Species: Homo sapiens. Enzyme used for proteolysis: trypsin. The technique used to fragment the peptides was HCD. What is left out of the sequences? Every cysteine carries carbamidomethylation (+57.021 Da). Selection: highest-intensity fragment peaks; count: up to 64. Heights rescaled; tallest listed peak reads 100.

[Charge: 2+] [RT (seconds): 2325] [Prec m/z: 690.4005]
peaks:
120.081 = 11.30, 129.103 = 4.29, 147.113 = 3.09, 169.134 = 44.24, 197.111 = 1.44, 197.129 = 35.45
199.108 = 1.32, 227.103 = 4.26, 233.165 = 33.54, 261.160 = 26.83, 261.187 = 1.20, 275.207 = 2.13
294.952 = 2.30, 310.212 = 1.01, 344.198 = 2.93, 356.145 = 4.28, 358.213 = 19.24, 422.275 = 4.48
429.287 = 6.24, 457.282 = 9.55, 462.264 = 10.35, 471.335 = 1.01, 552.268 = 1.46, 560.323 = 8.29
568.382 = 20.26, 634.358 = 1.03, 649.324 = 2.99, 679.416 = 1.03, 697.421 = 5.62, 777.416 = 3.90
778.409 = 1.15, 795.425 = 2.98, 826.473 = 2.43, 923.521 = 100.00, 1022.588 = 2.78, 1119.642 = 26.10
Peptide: IFPVPEEPPVKK 0.99
Modifications: none
Molecular formula: C67H106N14O17
Calculated monoisotopic mass: 1378.7860 Da
Precursor error: +0.3 ppm
Cleavages seen: 8 of 11
Residues the ladder does not order: I1-F2, P8-V10
Ion assignments: 923.521 is y(8) | 169.134 is internal-PV-CO | 197.129 is internal-PV | 233.165 is a(2) | 261.160 is b(2) | 1119.642 is y(10) | 568.382 is y(5) | 358.213 is b(3) | 120.081 is imm(F) | 462.264 is y(8) 2+ | 457.282 is b(4) | 560.323 is y(10) 2+ | 429.287 is a(4) | 697.421 is y(6) | 422.275 is internal-PPVK | 129.103 is y(1)-H2O | 356.145 is internal-PEE | 227.103 is internal-PE | 147.113 is y(1) | 649.324 is internal-PVPEEP | 344.198 is internal-FPV | 1022.588 is y(9) | 826.473 is y(7) | 275.207 is y(2) | 552.268 is internal-PVPEE | 199.108 is internal-PE-CO | 679.416 is y(6)-H2O